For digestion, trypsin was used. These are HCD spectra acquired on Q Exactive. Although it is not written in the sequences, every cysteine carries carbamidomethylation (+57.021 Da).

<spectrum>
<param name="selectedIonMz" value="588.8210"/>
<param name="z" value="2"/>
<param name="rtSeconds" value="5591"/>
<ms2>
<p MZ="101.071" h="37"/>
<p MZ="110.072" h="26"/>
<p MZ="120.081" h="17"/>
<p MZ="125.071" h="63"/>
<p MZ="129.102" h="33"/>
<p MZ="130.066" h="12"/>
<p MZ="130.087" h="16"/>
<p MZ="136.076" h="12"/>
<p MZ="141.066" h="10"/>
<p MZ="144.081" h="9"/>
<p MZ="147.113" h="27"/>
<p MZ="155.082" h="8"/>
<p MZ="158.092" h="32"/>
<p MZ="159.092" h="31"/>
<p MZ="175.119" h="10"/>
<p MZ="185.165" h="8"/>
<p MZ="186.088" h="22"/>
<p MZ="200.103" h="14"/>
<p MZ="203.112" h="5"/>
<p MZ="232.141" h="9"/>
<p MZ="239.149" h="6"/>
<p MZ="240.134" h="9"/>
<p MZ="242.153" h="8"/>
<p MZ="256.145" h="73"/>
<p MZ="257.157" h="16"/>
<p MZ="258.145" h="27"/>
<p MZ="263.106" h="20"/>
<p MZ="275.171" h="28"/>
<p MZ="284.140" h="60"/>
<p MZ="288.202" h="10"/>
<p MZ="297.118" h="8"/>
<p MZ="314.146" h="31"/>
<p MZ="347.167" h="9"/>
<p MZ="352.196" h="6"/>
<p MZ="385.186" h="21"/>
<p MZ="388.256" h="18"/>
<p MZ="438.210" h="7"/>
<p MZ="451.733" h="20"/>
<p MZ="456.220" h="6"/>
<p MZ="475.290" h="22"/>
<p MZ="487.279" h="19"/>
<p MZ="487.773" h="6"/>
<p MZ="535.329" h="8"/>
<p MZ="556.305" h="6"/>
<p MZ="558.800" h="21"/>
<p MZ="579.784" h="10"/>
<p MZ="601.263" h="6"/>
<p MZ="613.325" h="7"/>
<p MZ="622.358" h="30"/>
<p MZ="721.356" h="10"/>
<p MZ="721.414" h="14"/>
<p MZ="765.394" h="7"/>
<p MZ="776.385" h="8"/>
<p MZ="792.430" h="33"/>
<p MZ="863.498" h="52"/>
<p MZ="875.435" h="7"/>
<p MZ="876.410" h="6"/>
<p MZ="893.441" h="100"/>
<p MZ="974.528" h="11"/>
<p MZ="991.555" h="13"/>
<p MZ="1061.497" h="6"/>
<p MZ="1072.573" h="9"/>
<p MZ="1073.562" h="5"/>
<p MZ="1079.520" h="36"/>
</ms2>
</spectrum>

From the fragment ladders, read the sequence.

The precursor at m/z 588.8210 with charge 2+ has a neutral mass of 1175.627 Da.

y ladder (C-terminus first), start = water + proton (19.018):
y1 147.113: +128.095 = K
y2 275.171: +128.058 = Q
y3 388.256: +113.085 = L/I
y4 535.329: +147.073 = F
y5 622.358: +87.029 = S
y(n) 863.498: +241.140 = tentatively L/I + Q, order unknown
y(n) 991.555: +128.057 = Q
Intact peptide (MH+) less the final y ion: 185.08 = tentatively A + N, or G + Q, order unknown

b series, read from the N-terminus, starting from a proton (1.007):
b2 186.088: +185.081 = tentatively A + N, or G + Q, order unknown
b3 314.146: +128.058 = Q
b4 385.186: +71.040 = A
b5 456.220: +71.034 = A

The complement of y 622.358 lies 99.06 from b 456.220: V

Combined: [gap 185.081]QAAVSFLQK. These steps give only the mass of each gap. I and L are not distinguished.

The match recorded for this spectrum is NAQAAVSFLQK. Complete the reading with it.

NA accounts for the 185.081 gap (calc. 185.080).
Calculated mass 1175.630 Da; observed 1175.627 Da.

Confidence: near certain
Fragment ions:
147.113  y(1)+ +K
275.171  y(2)+ +Q
388.256  y(3)+ +L
535.329  y(4)+ +F
622.358  y(5)+ +S
863.498  y(8)+ +AAV
991.555  y(9)+ +Q
186.088  b(2)+ +NA
314.146  b(3)+ +Q
385.186  b(4)+ +A
456.220  b(5)+ +A
129.102  y(1)-H2O+
130.087  y(1)-NH3+
258.145  y(2)-NH3+
974.528  y(9)-NH3+
487.279  y(9)-H2O++
487.773  y(9)-NH3++
297.118  b(3)-NH3+
438.210  b(5)-H2O+
158.092  a(2)+
242.153  AAV internal
101.071  imm(Q)
120.081  imm(F)